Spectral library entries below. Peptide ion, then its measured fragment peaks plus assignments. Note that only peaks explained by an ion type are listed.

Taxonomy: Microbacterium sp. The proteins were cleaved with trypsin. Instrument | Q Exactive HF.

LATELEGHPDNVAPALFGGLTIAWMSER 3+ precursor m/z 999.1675
	240.136   10 int(APA)
	282.181   34 int(PAL)
	391.194   16 y3
	522.226   11 y4
	708.311   54 y5
	779.351   50 y6
	851.416   13 b8
	892.436   38 y7
	993.483   52 y8
	1163.590   15 y10
	1220.619   100 y11
	1234.592   35 y23^2
	1276.615   40 b12
	1347.654   91 b13
	1367.669   59 y12
	1497.733   15 b15-18
	1515.731   13 b15
	1628.838   13 b16
Reliability: firm

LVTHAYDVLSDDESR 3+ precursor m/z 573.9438
	136.075   2 imm(Y)
	158.092   3 y1-17
	173.128   2 int(VT-28)
	175.072   3 int(SD-28)
	175.119   15 y1
	185.165   17 a2
	201.123   2 int(VT)
	203.066   4 int(SD)
	209.103   3 int(HA)
	213.159   3 b2
	239.113   9 int(TH)
	245.124   8 y2-17
	262.151   27 y2
	310.148   4 int(THA)
	318.093   2 int(SDD)
	391.193   26 y3
	451.265   8 b4
	487.192   6 int(HAYD)
	506.220   30 y4
	522.300   14 b5
	621.245   27 y5
	685.363   3 b6
	690.268   4 y6-18
	708.278   100 y6
	800.392   62 b7
	803.348   4 y7-18
	821.362   22 y7
	881.450   2 b8-18
	899.459   36 b8
Reliability: firm

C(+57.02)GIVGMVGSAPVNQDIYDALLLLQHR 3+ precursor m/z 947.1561
	197.129   3 int(PV)
	218.059   54 b2
	243.110   3 int(NQ)
	270.181   4 int(GIV)
	288.137   7 int(VGM)
	303.148   28 a3
	311.172   10 int(PVN)
	312.178   17 y2
	331.143   100 b3
	358.135   4 int(NQD)
	402.218   4 a4
	430.212   11 b4
	439.233   3 int(PVNQ)
	440.238   25 y3
	459.240   3 a5
	487.229   3 b5
	553.321   23 y4
	590.276   7 a6
	618.271   9 b6
	666.406   21 y5
	717.338   4 b7
	779.490   16 y6
	892.577   13 y7
	963.609   22 y8
	1078.633   13 y9
	1241.700   32 y10
	1354.795   12 y11
	1469.798   16 y12
	1597.854   8 y13
	1711.900   9 y14
	1908.020   9 y16
	1909.036   12 y16 isotope
Reliability: firm